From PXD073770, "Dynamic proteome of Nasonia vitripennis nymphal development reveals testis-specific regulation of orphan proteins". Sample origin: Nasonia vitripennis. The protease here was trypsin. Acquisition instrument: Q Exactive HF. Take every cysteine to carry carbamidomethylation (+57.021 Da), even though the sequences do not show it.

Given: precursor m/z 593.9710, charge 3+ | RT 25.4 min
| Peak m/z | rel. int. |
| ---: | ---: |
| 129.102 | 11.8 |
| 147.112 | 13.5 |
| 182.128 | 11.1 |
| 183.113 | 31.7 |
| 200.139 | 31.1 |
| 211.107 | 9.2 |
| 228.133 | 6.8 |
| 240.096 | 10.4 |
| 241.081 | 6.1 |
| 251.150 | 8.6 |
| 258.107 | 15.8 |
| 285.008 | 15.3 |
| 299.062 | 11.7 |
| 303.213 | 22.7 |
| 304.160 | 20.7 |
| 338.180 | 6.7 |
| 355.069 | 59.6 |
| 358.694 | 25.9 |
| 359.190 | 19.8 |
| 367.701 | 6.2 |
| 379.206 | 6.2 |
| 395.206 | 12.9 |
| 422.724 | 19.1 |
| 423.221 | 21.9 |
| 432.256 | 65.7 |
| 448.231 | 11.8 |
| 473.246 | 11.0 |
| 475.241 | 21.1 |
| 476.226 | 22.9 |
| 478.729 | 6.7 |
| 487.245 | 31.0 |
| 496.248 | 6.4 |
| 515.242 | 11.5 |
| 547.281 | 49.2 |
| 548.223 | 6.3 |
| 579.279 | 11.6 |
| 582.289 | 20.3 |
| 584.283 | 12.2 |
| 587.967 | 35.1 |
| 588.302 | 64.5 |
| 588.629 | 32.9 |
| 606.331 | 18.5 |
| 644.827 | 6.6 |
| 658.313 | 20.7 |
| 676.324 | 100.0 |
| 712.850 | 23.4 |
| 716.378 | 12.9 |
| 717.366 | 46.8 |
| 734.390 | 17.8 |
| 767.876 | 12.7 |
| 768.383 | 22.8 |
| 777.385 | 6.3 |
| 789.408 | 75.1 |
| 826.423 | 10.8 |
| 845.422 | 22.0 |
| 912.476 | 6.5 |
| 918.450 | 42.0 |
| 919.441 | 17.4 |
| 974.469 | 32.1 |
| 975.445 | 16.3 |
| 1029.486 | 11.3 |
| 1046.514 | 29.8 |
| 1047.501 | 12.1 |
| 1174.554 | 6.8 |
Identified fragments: y1 +K = 147.112; y2 +R = 303.213; y3 +E = 432.256; y4 +D = 547.281; y5 +E = 676.324; y6 +L = 789.408; y6++ = 395.206; y7 +E = 918.450; y8 +Q = 1046.514; y9 +Q = 1174.554; y11++ +HL = 712.850; y13++ +VQ = 826.423; b2 +QV = 228.133; b5 +QHL = 606.331; b6 +Q = 734.390; b6++ = 367.701; b8++ +QE = 496.248; y1-H2O = 129.102; y5-H2O = 658.313; y8-NH3 = 1029.486; y8-NH3++ = 515.242; y9-NH3++ = 579.279; y12-H2O++ = 767.876; y12-NH3++ = 768.383; b2-NH3 = 211.107; b3-H2O = 338.180; b4-H2O = 475.241; b4-NH3 = 476.226; b6-H2O = 716.378; b6-NH3 = 717.366; b6-H2O++ = 358.694; b6-NH3++ = 359.190; b7-NH3 = 845.422; b7-H2O++ = 422.724; b7-NH3++ = 423.221; b8-NH3 = 974.469; b8-H2O++ = 487.245; a2 = 200.139; precursor-H2O+++ = 587.967; precursor-NH3+++ = 588.302; int QE-H2O = 240.096; int HL = 251.150; int QE = 258.107; int QHL = 379.206
Top hit: QVQHLQQELEDERK (confidence 99%)
Formula: C74H122N24O27 | Calculated mass: 1778.8911 Da | Explained intensity: 77% | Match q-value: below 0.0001